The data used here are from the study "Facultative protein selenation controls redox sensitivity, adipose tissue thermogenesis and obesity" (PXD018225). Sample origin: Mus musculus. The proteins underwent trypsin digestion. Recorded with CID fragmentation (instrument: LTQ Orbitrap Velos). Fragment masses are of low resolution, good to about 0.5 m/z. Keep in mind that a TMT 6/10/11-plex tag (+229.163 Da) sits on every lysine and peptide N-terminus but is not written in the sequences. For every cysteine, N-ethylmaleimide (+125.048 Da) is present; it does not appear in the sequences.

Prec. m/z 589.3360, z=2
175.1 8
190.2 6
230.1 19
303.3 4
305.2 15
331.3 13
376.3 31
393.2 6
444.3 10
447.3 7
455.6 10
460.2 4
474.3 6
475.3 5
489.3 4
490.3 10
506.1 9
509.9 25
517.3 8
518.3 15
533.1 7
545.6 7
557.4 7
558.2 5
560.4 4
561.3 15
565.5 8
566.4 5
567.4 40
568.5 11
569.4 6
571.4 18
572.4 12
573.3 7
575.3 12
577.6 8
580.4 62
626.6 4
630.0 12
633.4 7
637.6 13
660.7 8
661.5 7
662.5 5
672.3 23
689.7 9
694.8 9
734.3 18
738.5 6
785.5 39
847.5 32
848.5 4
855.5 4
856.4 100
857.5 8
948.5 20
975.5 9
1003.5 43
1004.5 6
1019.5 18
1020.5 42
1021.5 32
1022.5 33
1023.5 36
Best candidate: TICLAFR
Confidence: confident, 99%
Not ruled out: none
Elemental formula: C51[13C]4H89N12[15N]O13S | Precursor error: +3.9 ppm | Intensity explained: 40% | Taxon: Mus musculus | Neutral mass: 1176.657 Da | Order taken from the database: none
Identified fragments:
- y1, 175.1
- a1, 303.3
- y2-NH3, 305.2
- b1, 331.3
- y3, 393.2
- b2, 444.3
- y4-NH3, 489.3
- p-H2O²⁺, 580.4
- b3, 672.3
- y5, 734.3
- b4, 785.5
- y6, 847.5
- y6 M+1, 848.5
- b5, 856.4
- b5 M+1, 857.5
- b6, 1003.5
- b6 M+1, 1004.5